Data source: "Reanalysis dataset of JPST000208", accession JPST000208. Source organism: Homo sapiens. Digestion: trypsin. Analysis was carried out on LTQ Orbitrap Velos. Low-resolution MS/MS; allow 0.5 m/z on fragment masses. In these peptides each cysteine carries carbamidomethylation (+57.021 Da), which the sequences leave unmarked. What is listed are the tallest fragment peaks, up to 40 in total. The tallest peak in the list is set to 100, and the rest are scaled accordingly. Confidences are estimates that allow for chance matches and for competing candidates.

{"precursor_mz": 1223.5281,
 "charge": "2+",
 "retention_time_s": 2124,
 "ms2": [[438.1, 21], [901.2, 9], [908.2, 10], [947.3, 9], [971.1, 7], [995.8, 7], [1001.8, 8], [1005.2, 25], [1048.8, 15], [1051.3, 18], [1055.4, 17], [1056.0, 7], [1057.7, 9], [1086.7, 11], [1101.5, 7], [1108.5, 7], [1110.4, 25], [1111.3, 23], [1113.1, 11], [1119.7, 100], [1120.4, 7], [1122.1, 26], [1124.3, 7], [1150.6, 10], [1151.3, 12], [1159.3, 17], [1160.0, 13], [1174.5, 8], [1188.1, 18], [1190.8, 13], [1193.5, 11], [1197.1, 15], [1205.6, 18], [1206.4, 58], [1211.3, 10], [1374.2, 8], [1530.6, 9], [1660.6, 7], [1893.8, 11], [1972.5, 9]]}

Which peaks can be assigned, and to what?
438.1 = y4 | 1051.3 = y18(2+) | 1119.7 = y19(2+) | 1188.1 = y20(2+) | 908.2 = b8 | 1211.3 = b11 | 1374.2 = b12 | 1530.6 = b13 | 1893.8 = b16 | 947.3 = b16(2+) | 1122.1 = b19(2+) | 1150.6 = b20(2+) | 1055.4 = y9-17 | 1110.4 = y19-18(2+) | 1193.5 = b11-18 | 995.8 = b17-18(2+)

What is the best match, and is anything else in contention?
AHHSSQEMSSEYREYADSFGK 0.99

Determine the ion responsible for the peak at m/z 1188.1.
The ion at m/z 1188.1 is y20(2+), corresponding to the last 20 residues (HHSSQEMSSEYREYADSFGK), charge 2+.

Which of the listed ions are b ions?
b8, b11, b12, b13, b16, b19 and b20.

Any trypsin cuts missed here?
Total missed: 1 (after R13).

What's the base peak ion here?
The peak at m/z 1119.7 is y19(2+): the last 19 residues (HSSQEMSSEYREYADSFGK), charge 2+.